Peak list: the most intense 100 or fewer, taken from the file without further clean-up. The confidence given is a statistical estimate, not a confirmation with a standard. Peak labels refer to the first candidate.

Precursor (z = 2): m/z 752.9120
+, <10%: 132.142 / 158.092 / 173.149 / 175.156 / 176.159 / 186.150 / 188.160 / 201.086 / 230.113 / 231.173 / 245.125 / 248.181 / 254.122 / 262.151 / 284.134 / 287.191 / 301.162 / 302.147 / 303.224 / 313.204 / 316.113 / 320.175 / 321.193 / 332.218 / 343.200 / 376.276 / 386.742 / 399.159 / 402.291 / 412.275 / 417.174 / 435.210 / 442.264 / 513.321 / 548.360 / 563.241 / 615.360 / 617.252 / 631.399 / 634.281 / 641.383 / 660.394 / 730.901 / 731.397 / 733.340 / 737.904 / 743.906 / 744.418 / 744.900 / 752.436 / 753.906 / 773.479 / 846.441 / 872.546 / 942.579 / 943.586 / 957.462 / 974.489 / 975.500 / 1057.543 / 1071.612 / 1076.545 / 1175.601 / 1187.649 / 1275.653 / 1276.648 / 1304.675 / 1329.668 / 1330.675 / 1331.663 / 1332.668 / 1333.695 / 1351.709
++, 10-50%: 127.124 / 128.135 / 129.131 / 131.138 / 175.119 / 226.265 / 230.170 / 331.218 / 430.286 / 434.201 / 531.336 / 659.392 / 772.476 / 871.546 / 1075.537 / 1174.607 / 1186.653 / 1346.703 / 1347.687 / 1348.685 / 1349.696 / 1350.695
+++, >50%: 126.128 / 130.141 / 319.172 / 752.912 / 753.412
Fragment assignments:
175.119 → y1
262.151 → y2
319.172 → y3
434.201 → y4
563.241 → y5
634.281 → y6
733.340 → y7
974.489 → y9
1075.537 → y10
1174.607 → y11
331.218 → b1
430.286 → b2
531.336 → b3
659.392 → b4
772.476 → b5
871.546 → b6
942.579 → b7
1186.653 → b9
158.092 → y1-NH3
245.125 → y2-NH3
301.162 → y3-H2O
302.147 → y3-NH3
417.174 → y4-NH3
617.252 → y6-NH3
957.462 → y9-NH3
412.275 → b2-H2O
513.321 → b3-H2O
641.383 → b4-H2O
303.224 → a1
402.291 → a2
631.399 → a4
743.906 → precursor-H2O²⁺
752.912 → precursor²⁺
201.086 → int(AE)
230.113 → int(TQ)
316.113 → int(AED)
343.200 → int(TQL)
442.264 → int(VTQL)
230.170 → tag ion
126.128 → reporter ion
127.124 → reporter ion
128.135 → reporter ion
129.131 → reporter ion
130.141 → reporter ion
131.138 → reporter ion
132.142 → reporter ion isotope
231.173 → tag ion isotope
320.175 → y3 isotope
332.218 → b1 isotope
660.394 → b4 isotope
753.412 → precursor²⁺ isotope
773.479 → b5 isotope
872.546 → b6 isotope
943.586 → b7 isotope
975.500 → y9 isotope
1076.545 → y10 isotope
1175.601 → y11 isotope
1187.649 → b9 isotope
Shortlist:
1. [TMT6plex]-TVTQLVAEDGSR, probability 0.99
Monoisotopic mass: 1503.8096 Da
Precursor mass error: -0.1 ppm
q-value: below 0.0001
Source protein: TraB domain-containing protein (TRABD, Q9H4I3)
Protein positions: 63-74
Organism: Homo sapiens
Residues the ladder does not order: none

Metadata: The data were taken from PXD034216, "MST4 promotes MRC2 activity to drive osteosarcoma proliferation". The sample was obtained from Homo sapiens. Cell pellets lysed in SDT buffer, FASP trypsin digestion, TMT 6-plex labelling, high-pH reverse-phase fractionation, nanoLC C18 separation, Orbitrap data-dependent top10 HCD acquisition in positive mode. Proteolytic enzyme: trypsin. Run on Orbitrap Fusion, fragmented with HCD.